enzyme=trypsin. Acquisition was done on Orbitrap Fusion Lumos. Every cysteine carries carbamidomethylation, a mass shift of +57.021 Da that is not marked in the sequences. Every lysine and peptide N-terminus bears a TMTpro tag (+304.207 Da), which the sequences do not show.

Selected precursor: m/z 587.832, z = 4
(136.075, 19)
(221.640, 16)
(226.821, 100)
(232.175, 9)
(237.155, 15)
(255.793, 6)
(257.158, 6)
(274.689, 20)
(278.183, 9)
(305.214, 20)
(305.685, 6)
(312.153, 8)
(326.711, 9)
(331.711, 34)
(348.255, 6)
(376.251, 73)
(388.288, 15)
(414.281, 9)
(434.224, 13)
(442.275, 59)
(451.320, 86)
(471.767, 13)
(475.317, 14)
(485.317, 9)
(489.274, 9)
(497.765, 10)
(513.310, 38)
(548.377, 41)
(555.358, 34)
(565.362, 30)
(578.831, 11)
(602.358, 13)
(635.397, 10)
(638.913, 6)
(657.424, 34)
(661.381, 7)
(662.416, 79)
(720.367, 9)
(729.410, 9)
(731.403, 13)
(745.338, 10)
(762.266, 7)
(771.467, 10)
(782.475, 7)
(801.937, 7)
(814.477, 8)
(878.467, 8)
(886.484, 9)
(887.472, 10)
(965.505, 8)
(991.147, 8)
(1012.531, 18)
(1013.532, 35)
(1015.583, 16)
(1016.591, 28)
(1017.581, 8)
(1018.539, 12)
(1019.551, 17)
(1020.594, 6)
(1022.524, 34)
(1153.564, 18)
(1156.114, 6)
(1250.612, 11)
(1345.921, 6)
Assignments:
y1 451.32
y2 565.36
y3 662.42
y3^2 331.71
b1 376.25
b4 657.42
b5 771.47
b8-NH3 1012.53
a1 348.26
intact tag 305.21
Peptide: APLANNGSVLEQSTPNK 90%
Modifications: only the fixed ones | Molecular formula: C89[13C]14H172N24[15N]4O33 | Neutral mass: 2347.299 Da | Residues the ladder does not order: P2-A4, N6-T14
Probably mixed in: HAPMGSFEINVTR/3 at m/z 588.31, with y4 489.27, b2 513.31, y5 602.36, y6 731.40, y7 878.47, y8 965.51, y9 1022.52, y10 1153.56, y11 1250.61